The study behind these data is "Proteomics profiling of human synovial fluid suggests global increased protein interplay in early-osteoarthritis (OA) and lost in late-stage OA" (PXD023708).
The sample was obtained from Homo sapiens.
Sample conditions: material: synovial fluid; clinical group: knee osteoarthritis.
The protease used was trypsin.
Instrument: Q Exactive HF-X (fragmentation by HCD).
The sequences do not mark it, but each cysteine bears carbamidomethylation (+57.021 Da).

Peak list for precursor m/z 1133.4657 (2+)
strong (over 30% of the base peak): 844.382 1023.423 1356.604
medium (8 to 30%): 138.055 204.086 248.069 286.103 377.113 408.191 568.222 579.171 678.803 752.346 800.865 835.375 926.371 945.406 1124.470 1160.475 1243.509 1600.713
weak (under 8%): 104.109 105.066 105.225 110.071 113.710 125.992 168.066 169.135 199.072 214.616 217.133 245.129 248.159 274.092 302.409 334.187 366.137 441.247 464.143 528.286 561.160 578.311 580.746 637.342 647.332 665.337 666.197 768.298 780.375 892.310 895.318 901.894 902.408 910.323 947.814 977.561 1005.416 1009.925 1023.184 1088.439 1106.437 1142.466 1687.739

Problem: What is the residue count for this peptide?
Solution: Peptide length = 20 residues.

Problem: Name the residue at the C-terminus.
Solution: Lysine [K].

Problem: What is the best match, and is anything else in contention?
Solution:
  SCESN[Deamidated]SPFPVHPGTAECCTK (confidence 0.99)

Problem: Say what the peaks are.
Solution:
1023.423	y9
844.382	y15++
1356.604	y12
800.865	y14++
678.803	y12++
1243.509	b11
248.069	b2
1160.475	y10
1600.713	y14
1124.470	parent-H2O++
752.346	y13++
377.113	b3
926.371	y8
408.191	y3
945.406	y17++
835.375	y15-H2O++
568.222	y4
579.171	b5
910.323	b8
1009.925	y18++
901.894	y16++
1142.466	y10-H2O
464.143	b4
578.311	PFPVH internal
1005.416	y9-H2O
768.298	y6
580.746	y10++
1106.437	b10
248.159	y2
1088.439	b10-H2O
245.129	PF internal
892.310	b8-H2O
666.197	b6
1687.739	y15
217.133	PF-CO internal
334.187	PVH internal
441.247	PFPV internal
110.071	Imm-H
561.160	b5-H2O

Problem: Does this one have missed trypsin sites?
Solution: No, none.

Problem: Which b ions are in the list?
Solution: b2, b3, b4, b5, b6, b8, b10 and b11.

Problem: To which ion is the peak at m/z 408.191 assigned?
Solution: The peak at m/z 408.191 is assigned to y3, which represents the last 3 residues (CTK), charge 1+.

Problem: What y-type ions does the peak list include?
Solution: y2, y3, y4, y6, y8, y9, y10, y12, y13, y14, y15, y16, y17 and y18.